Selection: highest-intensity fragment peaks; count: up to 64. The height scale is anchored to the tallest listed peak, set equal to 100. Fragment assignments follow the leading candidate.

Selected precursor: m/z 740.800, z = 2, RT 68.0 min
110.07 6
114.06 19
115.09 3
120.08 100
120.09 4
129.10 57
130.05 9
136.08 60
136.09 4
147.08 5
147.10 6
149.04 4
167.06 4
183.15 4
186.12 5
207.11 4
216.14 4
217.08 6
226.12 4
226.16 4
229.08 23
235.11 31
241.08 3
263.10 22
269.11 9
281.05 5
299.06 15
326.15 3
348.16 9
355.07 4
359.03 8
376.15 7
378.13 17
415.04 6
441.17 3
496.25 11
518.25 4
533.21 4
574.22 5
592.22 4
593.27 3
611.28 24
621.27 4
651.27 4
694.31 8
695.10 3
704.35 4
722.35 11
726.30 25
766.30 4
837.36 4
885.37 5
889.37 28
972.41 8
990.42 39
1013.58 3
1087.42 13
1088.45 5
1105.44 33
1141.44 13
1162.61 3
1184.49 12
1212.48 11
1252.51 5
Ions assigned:
269.11 → y2 +YS
496.25 → y4 +RA
611.28 → y5 +D
726.30 → y6 +D
889.37 → y7 +Y
990.42 → y8 +T
1105.44 → y9 +D
1252.51 → y10 +F
114.06 → b1 +[Acetyl]-A
229.08 → b2 +D
376.15 → b3 +F
592.22 → b5 +DT
1141.44 → b9
1212.48 → b10 +A
593.27 → y5-H2O
972.41 → y8-H2O
1087.42 → y9-H2O
574.22 → b5-H2O
348.16 → a3
1184.49 → a10
207.11 → internal-AY-CO
217.08 → internal-DT
235.11 → internal-AY
263.10 → internal-DF
378.13 → internal-DFD
120.08 → Imm-F
136.08 → Imm-Y
Sequence: [Acetyl]-ADFDTYDDRAYS (confidence 99%)
Formula: C64H85N15O26
Calculated monoisotopic mass: 1479.5790 Da
Explained intensity: 70%
Bonds covered: 10 of 11
From protein: Eukaryotic translation initiation factor 4H (EIF4H, Q15056)
Order not shown by the fragments: Y11-S12

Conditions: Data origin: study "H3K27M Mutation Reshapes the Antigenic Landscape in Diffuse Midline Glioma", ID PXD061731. organism=Homo sapiens. Recorded for this sample: strain: BT245; material: cells; genotype: H3K27M knockout (mutant H3F3A allele disrupted); health: diffuse midline glioma, H3K27-altered; treatment: untreated; medium: tumour stem medium; extract: HLA class I immunoprecipitation (W6/32). No digest: the peptides were measured without adding a protease. Instrument and fragmentation method: Orbitrap Exploris 480, HCD.